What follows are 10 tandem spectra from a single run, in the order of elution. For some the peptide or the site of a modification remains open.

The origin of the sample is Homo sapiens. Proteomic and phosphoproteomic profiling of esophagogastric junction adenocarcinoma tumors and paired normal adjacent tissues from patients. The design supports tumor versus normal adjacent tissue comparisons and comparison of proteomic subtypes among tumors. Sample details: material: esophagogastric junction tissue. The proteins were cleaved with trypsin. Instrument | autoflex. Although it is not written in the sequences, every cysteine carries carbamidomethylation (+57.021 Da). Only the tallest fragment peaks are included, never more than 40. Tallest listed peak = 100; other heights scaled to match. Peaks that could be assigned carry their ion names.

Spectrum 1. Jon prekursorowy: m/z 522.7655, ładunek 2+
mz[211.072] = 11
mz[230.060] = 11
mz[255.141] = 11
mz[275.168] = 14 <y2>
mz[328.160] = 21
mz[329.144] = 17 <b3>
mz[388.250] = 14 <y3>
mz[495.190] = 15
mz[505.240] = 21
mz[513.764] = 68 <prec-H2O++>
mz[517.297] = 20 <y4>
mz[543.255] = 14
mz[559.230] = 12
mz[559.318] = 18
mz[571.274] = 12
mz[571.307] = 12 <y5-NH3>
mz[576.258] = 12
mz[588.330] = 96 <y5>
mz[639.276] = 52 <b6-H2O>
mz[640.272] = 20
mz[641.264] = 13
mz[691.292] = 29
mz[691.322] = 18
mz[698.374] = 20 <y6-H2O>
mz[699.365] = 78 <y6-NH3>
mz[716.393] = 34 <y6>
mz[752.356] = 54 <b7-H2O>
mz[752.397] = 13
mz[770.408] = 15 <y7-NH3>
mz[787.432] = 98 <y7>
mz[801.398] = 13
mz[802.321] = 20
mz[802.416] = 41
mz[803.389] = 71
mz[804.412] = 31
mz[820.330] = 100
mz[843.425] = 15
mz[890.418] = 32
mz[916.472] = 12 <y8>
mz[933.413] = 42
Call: QEAQAELQK (near certain, 99%)
Molecular formula: C43H73N13O17; Matched intensity: 50%; Backbone bonds with an ion: 7 of 8; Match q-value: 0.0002; Protein: Protein diaphanous homolog 2 (DIAPH2, O60879); Species: Homo sapiens; Order not fixed by the main ion series: Q8-K9

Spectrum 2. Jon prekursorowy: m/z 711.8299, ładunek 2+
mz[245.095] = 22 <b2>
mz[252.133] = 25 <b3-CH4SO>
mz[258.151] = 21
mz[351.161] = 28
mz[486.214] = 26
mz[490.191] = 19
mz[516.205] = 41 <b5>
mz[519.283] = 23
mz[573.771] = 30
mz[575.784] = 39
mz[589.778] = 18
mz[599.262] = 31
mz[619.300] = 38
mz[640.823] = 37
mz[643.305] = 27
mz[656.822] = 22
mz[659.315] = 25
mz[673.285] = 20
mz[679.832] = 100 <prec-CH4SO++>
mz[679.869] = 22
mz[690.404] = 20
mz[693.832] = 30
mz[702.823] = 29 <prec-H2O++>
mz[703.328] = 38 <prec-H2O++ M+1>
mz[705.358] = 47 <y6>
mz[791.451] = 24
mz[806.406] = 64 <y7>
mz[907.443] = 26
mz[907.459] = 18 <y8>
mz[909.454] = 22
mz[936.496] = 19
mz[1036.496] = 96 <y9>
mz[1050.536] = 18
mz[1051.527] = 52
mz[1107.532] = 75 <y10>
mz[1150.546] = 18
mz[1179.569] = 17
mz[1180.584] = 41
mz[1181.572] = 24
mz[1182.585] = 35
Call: M(+15.99)PAAETTGEVCLK (near certain, 99%)
Molecular formula: C58H99N15O22S2; Matched intensity: 42%; Backbone bonds with an ion: 6 of 12; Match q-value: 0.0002; Protein: von Willebrand factor A domain-containing protein 5A (VWA5A, O00534); Species: Homo sapiens; Order not fixed by the main ion series: M1-P2, G8-K13
Further peaks fit a co-eluting peptide: AAVEDSGTTVETIK/2 at m/z 710.86, with b5 486.21, y6 690.40, y7 791.45, y11 1179.57

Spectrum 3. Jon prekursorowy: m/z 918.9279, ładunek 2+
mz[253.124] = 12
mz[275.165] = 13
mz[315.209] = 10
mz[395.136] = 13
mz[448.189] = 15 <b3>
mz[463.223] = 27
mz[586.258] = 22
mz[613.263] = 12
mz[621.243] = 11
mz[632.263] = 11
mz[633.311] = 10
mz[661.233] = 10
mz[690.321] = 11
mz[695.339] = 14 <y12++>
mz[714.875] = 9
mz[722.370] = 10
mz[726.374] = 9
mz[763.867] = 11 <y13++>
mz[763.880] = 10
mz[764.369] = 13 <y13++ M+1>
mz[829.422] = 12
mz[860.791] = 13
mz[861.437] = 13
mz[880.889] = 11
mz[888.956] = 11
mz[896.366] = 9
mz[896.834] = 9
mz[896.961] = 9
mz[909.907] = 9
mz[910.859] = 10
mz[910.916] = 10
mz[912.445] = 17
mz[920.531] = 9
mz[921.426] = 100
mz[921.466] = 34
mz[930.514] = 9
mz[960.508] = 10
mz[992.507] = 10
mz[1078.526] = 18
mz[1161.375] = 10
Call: YFHHFTLSLCGNQGR (toss-up, 60%); or anything else (toss-up, 40%)

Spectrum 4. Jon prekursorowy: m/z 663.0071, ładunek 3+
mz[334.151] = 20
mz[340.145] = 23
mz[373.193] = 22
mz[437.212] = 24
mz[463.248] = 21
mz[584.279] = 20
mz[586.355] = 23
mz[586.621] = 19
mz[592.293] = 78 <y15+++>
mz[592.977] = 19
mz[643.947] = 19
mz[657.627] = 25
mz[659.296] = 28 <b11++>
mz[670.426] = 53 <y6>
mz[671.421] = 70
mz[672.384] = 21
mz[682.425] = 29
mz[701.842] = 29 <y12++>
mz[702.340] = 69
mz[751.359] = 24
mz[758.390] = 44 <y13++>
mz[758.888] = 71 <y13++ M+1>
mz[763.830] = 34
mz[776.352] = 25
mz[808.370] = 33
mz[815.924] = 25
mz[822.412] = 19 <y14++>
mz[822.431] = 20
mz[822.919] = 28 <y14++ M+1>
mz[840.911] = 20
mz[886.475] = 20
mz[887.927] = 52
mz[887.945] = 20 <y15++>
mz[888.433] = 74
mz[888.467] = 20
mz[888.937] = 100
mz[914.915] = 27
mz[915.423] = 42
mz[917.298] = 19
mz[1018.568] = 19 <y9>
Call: VLMQLCSHYGQPVLSVR (very likely, 90%)
Molecular formula: C87H143N25O24S2; Matched intensity: 29%; Backbone bonds with an ion: 6 of 16; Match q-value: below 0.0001; Protein: DENN domain-containing protein 4B (DENND4B, O75064); Species: Homo sapiens; Order not fixed by the main ion series: V1-L2, C6-H8, Y9-Q11, P12-R17

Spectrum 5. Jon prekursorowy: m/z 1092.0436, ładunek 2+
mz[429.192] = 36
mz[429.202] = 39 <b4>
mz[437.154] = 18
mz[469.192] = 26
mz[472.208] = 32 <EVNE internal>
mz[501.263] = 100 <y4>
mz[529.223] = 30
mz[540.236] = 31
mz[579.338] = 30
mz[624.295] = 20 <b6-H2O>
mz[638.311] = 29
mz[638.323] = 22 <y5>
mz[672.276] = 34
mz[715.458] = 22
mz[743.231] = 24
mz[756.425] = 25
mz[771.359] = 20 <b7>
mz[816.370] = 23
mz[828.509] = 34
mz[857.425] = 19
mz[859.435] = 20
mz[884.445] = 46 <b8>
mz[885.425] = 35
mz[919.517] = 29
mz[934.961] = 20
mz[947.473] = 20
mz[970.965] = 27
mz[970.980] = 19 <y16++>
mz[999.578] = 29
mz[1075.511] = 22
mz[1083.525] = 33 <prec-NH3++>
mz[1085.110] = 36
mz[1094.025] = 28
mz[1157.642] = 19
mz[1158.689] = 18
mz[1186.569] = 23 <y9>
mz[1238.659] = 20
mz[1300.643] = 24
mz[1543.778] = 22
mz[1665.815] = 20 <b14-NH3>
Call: IEGEVNEILFCQLHPEQK (very likely, 90%)
Molecular formula: C96H151N25O31S; Matched intensity: 33%; Backbone bonds with an ion: 7 of 17; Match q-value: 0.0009; Protein: eEF1A lysine and N-terminal methyltransferase (METTL13, Q8N6R0); Species: Homo sapiens; Order not fixed by the main ion series: I1-E2, G3-E4, V5-E7, F10-L13, P15-K18

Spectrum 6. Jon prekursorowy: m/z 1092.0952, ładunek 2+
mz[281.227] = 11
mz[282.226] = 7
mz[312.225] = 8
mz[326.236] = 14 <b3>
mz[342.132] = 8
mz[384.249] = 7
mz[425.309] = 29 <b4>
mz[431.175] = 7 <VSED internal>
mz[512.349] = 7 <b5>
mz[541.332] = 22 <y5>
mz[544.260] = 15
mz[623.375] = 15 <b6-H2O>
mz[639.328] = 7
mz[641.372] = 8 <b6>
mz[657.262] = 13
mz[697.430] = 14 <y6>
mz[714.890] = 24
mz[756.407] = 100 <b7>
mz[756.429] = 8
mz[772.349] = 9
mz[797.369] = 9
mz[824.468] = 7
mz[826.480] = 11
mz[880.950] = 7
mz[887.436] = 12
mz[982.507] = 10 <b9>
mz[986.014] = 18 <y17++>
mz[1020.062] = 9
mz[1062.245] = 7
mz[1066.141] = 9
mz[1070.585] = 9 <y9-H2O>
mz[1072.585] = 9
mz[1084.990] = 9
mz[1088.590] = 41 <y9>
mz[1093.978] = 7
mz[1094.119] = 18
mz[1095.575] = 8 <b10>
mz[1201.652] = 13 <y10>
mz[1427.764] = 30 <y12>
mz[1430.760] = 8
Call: VLIVSEDPELPYMRPPLSK (very likely, 90%)
Molecular formula: C100H163N23O29S; Matched intensity: 59%; Backbone bonds with an ion: 10 of 18; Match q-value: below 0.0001; Protein: Apoptosis-inducing factor 1, mitochondrial (AIFM1, O95831); Species: Homo sapiens; Order not fixed by the main ion series: V1-L2, P8-E9, P11-M13, P15-K19

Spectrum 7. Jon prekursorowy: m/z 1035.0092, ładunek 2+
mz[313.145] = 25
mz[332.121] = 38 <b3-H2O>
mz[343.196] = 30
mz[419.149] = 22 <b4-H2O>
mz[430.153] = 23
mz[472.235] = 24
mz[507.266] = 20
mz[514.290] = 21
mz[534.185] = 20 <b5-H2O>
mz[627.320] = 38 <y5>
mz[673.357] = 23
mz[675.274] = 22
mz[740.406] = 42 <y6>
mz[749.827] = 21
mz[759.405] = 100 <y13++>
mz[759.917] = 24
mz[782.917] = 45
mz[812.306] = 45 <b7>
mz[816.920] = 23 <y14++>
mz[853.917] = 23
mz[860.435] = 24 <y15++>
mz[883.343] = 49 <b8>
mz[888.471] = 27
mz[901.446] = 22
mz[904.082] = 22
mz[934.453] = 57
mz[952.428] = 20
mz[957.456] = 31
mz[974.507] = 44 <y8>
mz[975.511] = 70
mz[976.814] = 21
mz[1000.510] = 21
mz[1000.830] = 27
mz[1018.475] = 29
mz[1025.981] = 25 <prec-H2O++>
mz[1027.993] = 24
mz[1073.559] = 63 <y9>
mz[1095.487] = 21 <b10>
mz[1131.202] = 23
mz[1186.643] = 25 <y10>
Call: DSFSDPYAIVSFLHQSQK (near certain, 99%)
Molecular formula: C94H137N23O30; Matched intensity: 45%; Backbone bonds with an ion: 9 of 17; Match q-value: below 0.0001; Protein: Dysferlin (DYSF, O75923); Species: Homo sapiens; Order not fixed by the main ion series: D1-F3, P6-Y7, S11-F12, H14-K18

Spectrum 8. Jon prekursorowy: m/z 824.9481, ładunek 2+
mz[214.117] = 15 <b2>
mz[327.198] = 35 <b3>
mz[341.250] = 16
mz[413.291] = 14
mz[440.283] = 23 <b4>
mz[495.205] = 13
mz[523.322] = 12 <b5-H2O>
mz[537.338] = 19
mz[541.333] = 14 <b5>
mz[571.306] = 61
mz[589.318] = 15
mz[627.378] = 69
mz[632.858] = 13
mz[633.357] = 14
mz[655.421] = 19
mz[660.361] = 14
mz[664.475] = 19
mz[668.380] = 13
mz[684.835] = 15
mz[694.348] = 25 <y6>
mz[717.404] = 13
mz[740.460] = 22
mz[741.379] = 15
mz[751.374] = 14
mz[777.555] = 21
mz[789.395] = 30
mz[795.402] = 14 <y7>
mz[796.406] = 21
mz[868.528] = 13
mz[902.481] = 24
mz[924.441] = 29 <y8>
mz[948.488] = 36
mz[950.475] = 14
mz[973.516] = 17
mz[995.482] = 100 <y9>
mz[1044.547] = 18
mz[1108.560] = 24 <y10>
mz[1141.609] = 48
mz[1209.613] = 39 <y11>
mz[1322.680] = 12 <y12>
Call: VNIITLAETGSLDFR (near certain, 99%)
Molecular formula: C73H121N19O24; Matched intensity: 36%; Backbone bonds with an ion: 8 of 14; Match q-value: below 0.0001; Protein: Palmitoyltransferase ZDHHC13 (ZDHHC13, Q8IUH4); Species: Homo sapiens; Order not fixed by the main ion series: V1-N2, G10-R15

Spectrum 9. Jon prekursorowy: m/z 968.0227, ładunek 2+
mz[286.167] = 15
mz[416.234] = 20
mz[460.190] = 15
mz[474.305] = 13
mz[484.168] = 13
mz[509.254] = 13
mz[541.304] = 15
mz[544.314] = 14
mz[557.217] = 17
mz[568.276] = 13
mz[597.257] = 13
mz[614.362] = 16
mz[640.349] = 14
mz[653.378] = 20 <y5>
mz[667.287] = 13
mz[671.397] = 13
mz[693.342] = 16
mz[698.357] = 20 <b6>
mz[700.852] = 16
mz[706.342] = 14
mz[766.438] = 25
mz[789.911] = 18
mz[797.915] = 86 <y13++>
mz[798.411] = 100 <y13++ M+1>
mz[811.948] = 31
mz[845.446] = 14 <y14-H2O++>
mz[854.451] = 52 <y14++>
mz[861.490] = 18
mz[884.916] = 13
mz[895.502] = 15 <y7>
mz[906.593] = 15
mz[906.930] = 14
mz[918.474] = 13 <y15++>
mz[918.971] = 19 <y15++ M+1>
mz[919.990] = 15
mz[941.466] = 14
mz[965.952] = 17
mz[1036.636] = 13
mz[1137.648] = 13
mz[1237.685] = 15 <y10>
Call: VQLPMETLQELLDLHR (very likely, 90%)
Molecular formula: C85H143N23O26S; Matched intensity: 43%; Backbone bonds with an ion: 6 of 15; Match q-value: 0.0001; Protein: Guanylate-binding protein 5 (GBP5, Q96PP8); Species: Homo sapiens; Order not fixed by the main ion series: P4-E6, T7-Q9, E10-L11, L12-R16

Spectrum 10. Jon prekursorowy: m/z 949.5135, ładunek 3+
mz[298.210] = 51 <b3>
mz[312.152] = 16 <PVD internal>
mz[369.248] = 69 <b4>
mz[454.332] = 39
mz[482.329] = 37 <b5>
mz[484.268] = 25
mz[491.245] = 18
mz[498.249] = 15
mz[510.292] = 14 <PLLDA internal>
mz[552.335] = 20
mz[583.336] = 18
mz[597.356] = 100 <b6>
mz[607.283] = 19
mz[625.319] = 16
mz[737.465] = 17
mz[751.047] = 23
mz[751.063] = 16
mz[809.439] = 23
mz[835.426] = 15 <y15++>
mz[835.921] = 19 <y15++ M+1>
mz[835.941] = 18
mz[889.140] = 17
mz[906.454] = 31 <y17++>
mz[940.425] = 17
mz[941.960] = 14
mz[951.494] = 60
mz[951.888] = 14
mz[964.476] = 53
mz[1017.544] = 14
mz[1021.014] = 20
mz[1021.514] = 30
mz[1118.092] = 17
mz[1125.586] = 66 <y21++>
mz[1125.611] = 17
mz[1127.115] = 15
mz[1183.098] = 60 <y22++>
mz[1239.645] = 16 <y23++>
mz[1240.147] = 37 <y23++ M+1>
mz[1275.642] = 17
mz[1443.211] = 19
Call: LALAIDPLLDAAPVDMAAFQHGSLLQR (toss-up, 60%); or anything else (toss-up, 40%)